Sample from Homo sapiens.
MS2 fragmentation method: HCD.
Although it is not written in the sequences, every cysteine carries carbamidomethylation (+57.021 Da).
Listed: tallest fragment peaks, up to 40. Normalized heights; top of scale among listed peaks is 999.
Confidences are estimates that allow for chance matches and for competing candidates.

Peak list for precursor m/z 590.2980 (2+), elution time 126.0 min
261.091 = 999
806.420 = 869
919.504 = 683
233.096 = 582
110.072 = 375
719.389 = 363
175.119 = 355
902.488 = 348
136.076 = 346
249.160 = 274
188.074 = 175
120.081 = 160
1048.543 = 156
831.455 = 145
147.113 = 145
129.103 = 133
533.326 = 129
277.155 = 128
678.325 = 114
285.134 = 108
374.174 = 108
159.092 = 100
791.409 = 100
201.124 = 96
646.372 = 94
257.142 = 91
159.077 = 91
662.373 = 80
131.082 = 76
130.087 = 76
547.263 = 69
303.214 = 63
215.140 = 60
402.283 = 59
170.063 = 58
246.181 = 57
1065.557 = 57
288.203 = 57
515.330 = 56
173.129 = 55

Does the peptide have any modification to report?
The answer is no.

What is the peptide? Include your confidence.
MELSGEMVRK 0.99

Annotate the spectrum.
261.091 (b2), 806.420 (y7), 919.504 (y8), 233.096 (a2), 719.389 (y6), 1048.543 (y9), 147.113 (y1), 129.103 (y1-H2O), 533.326 (y4), 374.174 (b3), 201.124 (internal-LS), 662.373 (y5), 130.087 (y1-NH3), 303.214 (y2), 402.283 (y3), 173.129 (internal-LS-CO)

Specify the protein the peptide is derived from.
NADH dehydrogenase [ubiquinone] iron-sulfur protein 2, mitochondrial (NDUFS2, O75306), residues 99 to 108.